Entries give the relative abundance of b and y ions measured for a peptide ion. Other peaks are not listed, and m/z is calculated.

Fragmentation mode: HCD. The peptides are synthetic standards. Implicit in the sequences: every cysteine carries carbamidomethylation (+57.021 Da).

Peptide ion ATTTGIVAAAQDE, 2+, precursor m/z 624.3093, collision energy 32
> mz=148.060, i=79, assignment=y1+
> mz=173.092, i=13, assignment=b2+
> mz=263.087, i=100, assignment=y2+
> mz=391.146, i=40, assignment=y3+
> mz=432.209, i=16, assignment=b5+
> mz=462.183, i=25, assignment=y4+
> mz=533.220, i=12, assignment=y5+
> mz=545.293, i=18, assignment=b6+
> mz=604.257, i=15, assignment=y6+
> mz=644.361, i=13, assignment=b7+
> mz=703.326, i=16, assignment=y7+
> mz=715.398, i=9, assignment=b8+
> mz=786.436, i=11, assignment=b9+
> mz=857.473, i=4, assignment=b10+

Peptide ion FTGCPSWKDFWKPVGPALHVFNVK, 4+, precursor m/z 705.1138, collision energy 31
> mz=147.113, i=21, assignment=y1+
> mz=246.181, i=6, assignment=y2+
> mz=249.123, i=46, assignment=b2+
> mz=254.150, i=5, assignment=y4++
> mz=306.145, i=4, assignment=b3+
> mz=372.214, i=25, assignment=y6++
> mz=426.584, i=8, assignment=y12+++
> mz=428.756, i=5, assignment=y7++
> mz=466.175, i=18, assignment=b4+
> mz=469.282, i=6, assignment=y13+++
> mz=507.293, i=16, assignment=y4+
> mz=512.801, i=13, assignment=y9++
> mz=541.311, i=26, assignment=y10++
> mz=580.331, i=11, assignment=y15+++
> mz=590.846, i=6, assignment=y11++
> mz=606.361, i=27, assignment=y5+
> mz=639.372, i=100, assignment=y12++
> mz=703.419, i=16, assignment=y13++
> mz=743.420, i=26, assignment=y6+
> mz=752.409, i=11, assignment=y19+++
> mz=784.760, i=91, assignment=y20+++
> mz=857.111, i=60, assignment=y22+++
> mz=858.091, i=32, assignment=b22+++
> mz=890.793, i=22, assignment=y23+++
> mz=897.427, i=10, assignment=b15++
> mz=927.507, i=8, assignment=y16++
> mz=981.472, i=9, assignment=b17++
> mz=1024.594, i=14, assignment=y9+
> mz=1038.014, i=9, assignment=b18++
> mz=1081.615, i=20, assignment=y10+
> mz=1176.636, i=9, assignment=y20++
> mz=1277.736, i=22, assignment=y12+
> mz=1412.609, i=6, assignment=b11+

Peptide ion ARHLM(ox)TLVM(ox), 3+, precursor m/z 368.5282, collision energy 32
> mz=166.053, i=100, assignment=y1+
> mz=183.106, i=15, assignment=b3++
> mz=228.146, i=33, assignment=b2+
> mz=239.648, i=19, assignment=b4++
> mz=265.122, i=3, assignment=y2+
> mz=313.166, i=90, assignment=b5++
> mz=363.689, i=60, assignment=b6++
> mz=365.204, i=91, assignment=b3+
> mz=478.288, i=43, assignment=b4+
> mz=625.324, i=17, assignment=b5+
> mz=726.372, i=26, assignment=b6+
> mz=839.456, i=7, assignment=b7+

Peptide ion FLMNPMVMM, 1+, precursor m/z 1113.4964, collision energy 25
> mz=506.243, i=24, assignment=b4+
> mz=603.296, i=14, assignment=b5+
> mz=608.260, i=100, assignment=y5+
> mz=734.336, i=19, assignment=b6+
> mz=833.405, i=70, assignment=b7+
> mz=964.445, i=28, assignment=b8+

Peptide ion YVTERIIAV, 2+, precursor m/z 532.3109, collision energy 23
> mz=118.086, i=28, assignment=y1+
> mz=189.123, i=33, assignment=y2+
> mz=263.139, i=30, assignment=b2+
> mz=473.771, i=10, assignment=b8++
> mz=762.414, i=12, assignment=b6+
> mz=801.483, i=100, assignment=y7+
> mz=875.499, i=47, assignment=b7+
> mz=946.536, i=32, assignment=b8+

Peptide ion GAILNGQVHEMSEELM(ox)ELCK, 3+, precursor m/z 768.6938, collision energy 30
> mz=129.066, i=4, assignment=b2+
> mz=147.113, i=28, assignment=y1+
> mz=242.150, i=94, assignment=b3+
> mz=307.143, i=43, assignment=y2+
> mz=420.228, i=7, assignment=y3+
> mz=549.270, i=6, assignment=y4+
> mz=696.305, i=10, assignment=y5+
> mz=776.328, i=33, assignment=y12++
> mz=809.390, i=8, assignment=y6+
> mz=918.402, i=38, assignment=y15++
> mz=938.432, i=21, assignment=y7+
> mz=975.424, i=100, assignment=y16++
> mz=1031.966, i=86, assignment=y17++
> mz=1154.507, i=23, assignment=y9+
> mz=1285.547, i=23, assignment=y10+
> mz=1414.590, i=22, assignment=y11+
> mz=1551.649, i=7, assignment=y12+

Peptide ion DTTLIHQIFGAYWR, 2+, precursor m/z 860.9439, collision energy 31
> mz=175.119, i=34, assignment=y1+
> mz=318.130, i=28, assignment=b3+
> mz=431.214, i=42, assignment=b4+
> mz=544.298, i=22, assignment=b5+
> mz=589.299, i=83, assignment=y9++
> mz=645.841, i=22, assignment=y10++
> mz=652.320, i=34, assignment=y5+
> mz=681.357, i=17, assignment=b6+
> mz=752.907, i=22, assignment=y12++
> mz=799.389, i=56, assignment=y6+
> mz=803.430, i=13, assignment=y13++
> mz=809.415, i=23, assignment=b7+
> mz=912.473, i=49, assignment=y7+
> mz=922.499, i=17, assignment=b8+
> mz=1040.531, i=90, assignment=y8+
> mz=1177.590, i=100, assignment=y9+
> mz=1290.674, i=35, assignment=y10+

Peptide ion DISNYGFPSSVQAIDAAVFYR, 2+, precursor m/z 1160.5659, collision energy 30
> mz=175.119, i=3, assignment=y1+
> mz=229.118, i=6, assignment=b2+
> mz=316.150, i=2, assignment=b3+
> mz=338.182, i=5, assignment=y2+
> mz=430.193, i=4, assignment=b4+
> mz=485.251, i=14, assignment=y3+
> mz=584.319, i=7, assignment=y4+
> mz=593.257, i=11, assignment=b5+
> mz=650.278, i=5, assignment=b6+
> mz=655.356, i=5, assignment=y5+
> mz=726.393, i=17, assignment=y6+
> mz=797.346, i=7, assignment=b7+
> mz=835.930, i=4, assignment=y15++
> mz=841.420, i=15, assignment=y7+
> mz=945.973, i=1, assignment=y17++
> mz=954.504, i=8, assignment=y8+
> mz=981.431, i=1, assignment=b9+
> mz=1025.542, i=11, assignment=y9+
> mz=1153.600, i=15, assignment=y10+
> mz=1252.668, i=7, assignment=y11+
> mz=1339.700, i=7, assignment=y12+
> mz=1366.627, i=1, assignment=b13+
> mz=1426.733, i=6, assignment=y13+
> mz=1523.785, i=100, assignment=y14+
> mz=1670.854, i=5, assignment=y15+
> mz=1727.875, i=15, assignment=y16+
> mz=1890.938, i=1, assignment=y17+

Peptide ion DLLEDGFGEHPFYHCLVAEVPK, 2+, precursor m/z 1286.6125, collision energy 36
> mz=147.113, i=18, assignment=y1+
> mz=229.118, i=66, assignment=b2+
> mz=244.166, i=100, assignment=y2+
> mz=342.202, i=18, assignment=b3+
> mz=343.234, i=11, assignment=y3+
> mz=543.314, i=13, assignment=y5+
> mz=790.362, i=14, assignment=b7+
> mz=829.368, i=21, assignment=b14++
> mz=909.383, i=30, assignment=b15++
> mz=965.925, i=8, assignment=b16++
> mz=1015.459, i=8, assignment=b17++
> mz=1051.494, i=9, assignment=y18++
> mz=1113.485, i=23, assignment=b10+
> mz=1357.606, i=6, assignment=b12+
> mz=1520.669, i=8, assignment=b13+
> mz=1657.728, i=6, assignment=b14+

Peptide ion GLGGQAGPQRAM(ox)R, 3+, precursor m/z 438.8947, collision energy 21
> mz=171.113, i=10, assignment=b2+
> mz=175.119, i=1, assignment=y1+
> mz=228.134, i=1, assignment=b3+
> mz=285.156, i=1, assignment=b4+
> mz=339.179, i=1, assignment=y5++
> mz=387.706, i=1, assignment=y6++
> mz=413.214, i=1, assignment=b5+
> mz=416.216, i=4, assignment=y7++
> mz=451.735, i=7, assignment=y8++
> mz=484.251, i=1, assignment=b6+
> mz=515.764, i=3, assignment=y9++
> mz=544.275, i=7, assignment=y10++
> mz=572.786, i=100, assignment=y11++